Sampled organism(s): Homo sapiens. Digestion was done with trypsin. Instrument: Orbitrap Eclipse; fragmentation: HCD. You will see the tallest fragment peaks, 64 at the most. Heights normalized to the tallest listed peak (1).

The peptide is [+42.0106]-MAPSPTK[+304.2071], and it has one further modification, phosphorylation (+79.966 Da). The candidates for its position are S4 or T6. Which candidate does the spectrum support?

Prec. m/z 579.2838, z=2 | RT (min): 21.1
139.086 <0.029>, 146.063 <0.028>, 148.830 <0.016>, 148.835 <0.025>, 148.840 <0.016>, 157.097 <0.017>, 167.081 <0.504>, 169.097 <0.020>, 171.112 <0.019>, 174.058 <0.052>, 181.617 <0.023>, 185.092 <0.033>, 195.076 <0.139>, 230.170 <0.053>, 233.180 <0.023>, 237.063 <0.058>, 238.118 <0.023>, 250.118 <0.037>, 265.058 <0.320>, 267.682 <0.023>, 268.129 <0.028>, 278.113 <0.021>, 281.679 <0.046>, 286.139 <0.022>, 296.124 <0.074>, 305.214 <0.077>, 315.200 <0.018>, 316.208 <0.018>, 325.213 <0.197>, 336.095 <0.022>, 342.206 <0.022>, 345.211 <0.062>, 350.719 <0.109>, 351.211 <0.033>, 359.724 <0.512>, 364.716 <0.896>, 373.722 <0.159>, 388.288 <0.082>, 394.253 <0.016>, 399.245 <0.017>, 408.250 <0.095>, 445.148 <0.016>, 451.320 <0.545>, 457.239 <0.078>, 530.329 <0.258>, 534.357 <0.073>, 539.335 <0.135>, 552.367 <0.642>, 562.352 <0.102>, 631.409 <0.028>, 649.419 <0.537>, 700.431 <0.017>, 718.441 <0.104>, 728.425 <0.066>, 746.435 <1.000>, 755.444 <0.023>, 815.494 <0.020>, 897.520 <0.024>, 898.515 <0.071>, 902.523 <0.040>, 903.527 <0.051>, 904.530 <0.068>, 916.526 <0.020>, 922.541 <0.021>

Modification at S4 explains y2+ at 552.367 and y3+ at 649.419; modification at T6 does not. Position of the modification: S4. Written out: [+42.0106]-MAPS[+79.9663]PTK[+304.2071].

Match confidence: 99%
Peak labels:
146.063 a1+
174.058 b1+
305.214 intact tag
336.095 int APS[+79.9663]
359.724 y4-H3PO4++
408.250 y5-H3PO4++
451.320 y1+
457.239 y5++
534.357 y2-H2O+
552.367 y2+
631.409 y3-H2O+
649.419 y3+
718.441 y4-H3PO4+
815.494 y5-H3PO4+